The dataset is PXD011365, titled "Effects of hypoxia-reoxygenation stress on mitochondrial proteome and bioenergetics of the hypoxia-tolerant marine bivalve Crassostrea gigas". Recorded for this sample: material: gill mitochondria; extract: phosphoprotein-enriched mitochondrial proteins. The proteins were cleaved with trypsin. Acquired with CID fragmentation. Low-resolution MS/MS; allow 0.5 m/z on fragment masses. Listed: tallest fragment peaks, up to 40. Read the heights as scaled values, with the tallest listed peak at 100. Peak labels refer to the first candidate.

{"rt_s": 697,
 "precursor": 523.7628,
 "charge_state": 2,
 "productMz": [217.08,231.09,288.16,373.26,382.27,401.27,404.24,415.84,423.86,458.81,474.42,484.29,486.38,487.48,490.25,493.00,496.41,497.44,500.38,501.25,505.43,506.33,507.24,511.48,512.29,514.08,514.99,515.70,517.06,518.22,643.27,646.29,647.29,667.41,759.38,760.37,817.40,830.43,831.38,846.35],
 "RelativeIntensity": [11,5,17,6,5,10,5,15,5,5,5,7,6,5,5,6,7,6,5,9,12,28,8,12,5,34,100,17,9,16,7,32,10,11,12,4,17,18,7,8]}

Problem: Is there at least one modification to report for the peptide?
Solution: No reportable modification.

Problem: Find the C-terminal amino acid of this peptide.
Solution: R, arginine.

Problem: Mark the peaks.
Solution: 404.24: y3+, 518.22: y4+, 646.29: y5+, 759.38: y6+, 830.43: y7+, 415.84: y7++, 217.08: b2+, 288.16: b3+, 401.27: b4+, 643.27: b6+, 500.38: y4-H2O+, 373.26: a4+, 501.25: y4-NH3+ or a5+, 514.99: p-H2O++, 515.70: p-NH3++, 647.29: y5+ isotope, 760.37: y6+ isotope, 831.38: y7+ isotope

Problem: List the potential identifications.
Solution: SEALQNTQR, 0.99